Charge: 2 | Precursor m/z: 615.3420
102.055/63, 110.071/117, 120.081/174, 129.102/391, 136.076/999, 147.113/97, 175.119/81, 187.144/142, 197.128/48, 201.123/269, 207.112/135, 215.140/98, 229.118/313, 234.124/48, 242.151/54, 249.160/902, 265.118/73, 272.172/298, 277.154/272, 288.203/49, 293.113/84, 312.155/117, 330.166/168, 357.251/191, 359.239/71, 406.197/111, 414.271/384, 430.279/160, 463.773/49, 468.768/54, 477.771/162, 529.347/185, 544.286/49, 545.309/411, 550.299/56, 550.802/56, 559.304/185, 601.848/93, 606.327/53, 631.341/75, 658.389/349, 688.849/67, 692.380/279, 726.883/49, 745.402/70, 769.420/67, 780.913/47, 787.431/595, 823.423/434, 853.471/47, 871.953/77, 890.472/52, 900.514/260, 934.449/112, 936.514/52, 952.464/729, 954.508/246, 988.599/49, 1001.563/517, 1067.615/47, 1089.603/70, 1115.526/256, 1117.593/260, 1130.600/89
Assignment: VETLEEVAARL (high, 99%)
Calculated mass: 1228.6663 Da
Mass error: +2.5 ppm
Matched intensity: 27%
Species: Akkermansia muciniphila
Measured neutral mass: 1228.669 Da
Annotated peaks:
102.055/63 E immonium, 110.071/117 ?, 120.081/174 ?, 129.102/391 ?, 136.076/999 ?, 147.113/97 ?, 175.119/81 ?, 187.144/142 ?, 197.128/48 ?, 201.123/269 a2, 207.112/135 ?, 215.140/98 ?, 229.118/313 b2, 234.124/48 ?, 242.151/54 internal-VAA, 249.160/902 ?, 265.118/73 ?, 272.172/298 ?, 277.154/272 ?, 288.203/49 y2, 293.113/84 ?, 312.155/117 b3-H2O, 330.166/168 b3, 357.251/191 ?, 359.239/71 y3, 406.197/111 ?, 414.271/384 ?, 430.279/160 y4, 463.773/49 ?, 468.768/54 ?, 477.771/162 ?, 529.347/185 y5, 544.286/49 ?, 545.309/411 ?, 550.299/56 ?, 550.802/56 ?, 559.304/185 ?, 601.848/93 ?, 606.327/53 ?, 631.341/75 ?, 658.389/349 y6, 688.849/67 ?, 692.380/279 ?, 726.883/49 ?, 745.402/70 ?, 769.420/67 y7-H2O, 780.913/47 ?, 787.431/595 y7, 823.423/434 ?, 853.471/47 ?, 871.953/77 ?, 890.472/52 ?, 900.514/260 y8, 934.449/112 ?, 936.514/52 ?, 952.464/729 ?, 954.508/246 ?, 988.599/49 ?, 1001.563/517 y9, 1067.615/47 ?, 1089.603/70 ?, 1115.526/256 ?, 1117.593/260 ?, 1130.600/89 y10

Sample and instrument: Sample organism: Akkermansia muciniphila ATCC BAA-835. The sample: strain: MucT (ATCC BAA-835); material: cells; medium: basal medium; treatment: vehicle control; time: 21 h. Protein cleavage by trypsin. For these measurements the instrument was Orbitrap Exploris 480 and fragmentation was done by HCD.